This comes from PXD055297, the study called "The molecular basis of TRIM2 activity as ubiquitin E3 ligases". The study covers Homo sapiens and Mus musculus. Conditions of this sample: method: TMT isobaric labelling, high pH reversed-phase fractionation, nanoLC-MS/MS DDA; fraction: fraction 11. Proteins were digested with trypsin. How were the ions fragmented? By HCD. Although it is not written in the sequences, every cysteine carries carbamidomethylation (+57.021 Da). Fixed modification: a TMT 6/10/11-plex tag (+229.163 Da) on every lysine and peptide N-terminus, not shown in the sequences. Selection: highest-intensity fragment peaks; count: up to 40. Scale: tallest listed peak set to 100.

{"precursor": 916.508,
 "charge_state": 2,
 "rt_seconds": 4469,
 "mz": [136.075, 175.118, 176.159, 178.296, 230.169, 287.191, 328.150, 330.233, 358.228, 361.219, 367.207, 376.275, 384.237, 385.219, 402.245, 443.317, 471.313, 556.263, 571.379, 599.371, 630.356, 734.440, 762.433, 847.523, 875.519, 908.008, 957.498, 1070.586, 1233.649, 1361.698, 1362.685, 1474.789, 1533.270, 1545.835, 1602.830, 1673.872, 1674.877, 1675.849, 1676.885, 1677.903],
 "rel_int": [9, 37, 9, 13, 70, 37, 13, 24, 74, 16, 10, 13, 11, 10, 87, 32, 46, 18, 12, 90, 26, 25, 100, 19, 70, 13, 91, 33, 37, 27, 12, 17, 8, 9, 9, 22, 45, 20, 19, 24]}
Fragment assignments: Imm-Y at 136.075, y1 at 175.118, tag ion at 230.169, b1 at 287.191, internal PTE at 328.150, a2 at 330.233, b2 at 358.228, y3-H2O at 384.237, y3-NH3 at 385.219, y3 at 402.245, a3 at 443.317, b3 at 471.313, internal PTELD at 556.263, a4 at 571.379, b4 at 599.371, y5 at 630.356, a5 at 734.440, b5 at 762.433, a6 at 847.523, b6 at 875.519, y8 at 957.498, y9 at 1070.586, y10 at 1233.649, y11 at 1361.698, y12 at 1474.789, y13 at 1545.835
ID: GAIQYIPTELDQVR
Chance of being right: 0.99
Molecular formula: C79[13C]4H135N20[15N]O25 | Cleavages seen: 9 of 13 | Measured neutral mass: 1831.001 Da | Termini: one end was not made by the enzyme | Order not fixed by the main ion series: P7-E9, L10-D11, Q12-V13